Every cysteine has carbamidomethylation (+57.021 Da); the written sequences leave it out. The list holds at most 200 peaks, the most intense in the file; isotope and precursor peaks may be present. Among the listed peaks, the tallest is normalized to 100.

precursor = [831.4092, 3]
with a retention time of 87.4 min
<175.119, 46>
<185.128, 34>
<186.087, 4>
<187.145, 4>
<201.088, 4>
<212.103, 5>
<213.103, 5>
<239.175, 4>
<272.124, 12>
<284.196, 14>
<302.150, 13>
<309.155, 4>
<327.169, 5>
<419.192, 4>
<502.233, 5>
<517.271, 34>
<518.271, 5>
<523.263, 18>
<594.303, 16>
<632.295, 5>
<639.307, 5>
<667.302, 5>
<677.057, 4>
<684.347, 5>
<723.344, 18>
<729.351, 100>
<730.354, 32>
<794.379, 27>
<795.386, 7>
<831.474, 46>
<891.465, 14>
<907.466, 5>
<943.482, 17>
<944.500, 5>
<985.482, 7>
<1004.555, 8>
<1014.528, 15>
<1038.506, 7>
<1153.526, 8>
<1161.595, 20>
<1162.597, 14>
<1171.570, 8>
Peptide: GVDFTQPTQSNGVFATLPDGVADR
Confidence in the match: strong
Other contenders: none
Modified residues: none | Calculated monoisotopic mass: 2491.1979 Da | Explained intensity: 52% | Cleavages seen: 9 of 23 | Precursor neutral mass: 2491.206 Da | Stretches of unproven order: G1-D3, T5-V13, T16-L17, G20-D23
Assignments: 175.119 y(1), 272.124 b(3), 309.155 int. TQP-H2O, 327.169 int. TQP, 419.192 b(4), 502.233 b(5)-H2O, 517.271 y(5), 518.271 y(5) isotope, 632.295 y(6), 729.351 y(7), 730.354 y(7) isotope, 943.482 y(9), 1014.528 y(10), 1161.595 y(11), 1162.597 y(11) isotope
Likely also present: IAVPNKGSLSETAADMLAEAGYAGR (3+, m/z 831.42): 185.128 b(2), 284.196 b(3), 523.263 y(5), 723.344 y(7), 794.379 y(8), 907.466 y(9), 1038.506 y(10), 1153.526 y(11)

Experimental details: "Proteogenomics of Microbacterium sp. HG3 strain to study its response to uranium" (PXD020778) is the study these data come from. The analysed material came from Microbacterium sp. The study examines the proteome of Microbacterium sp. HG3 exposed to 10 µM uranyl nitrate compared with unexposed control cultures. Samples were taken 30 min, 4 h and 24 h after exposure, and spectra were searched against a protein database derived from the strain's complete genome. Experimental condition: strain: HG3. The protease here was trypsin. Instrument | Q Exactive HF.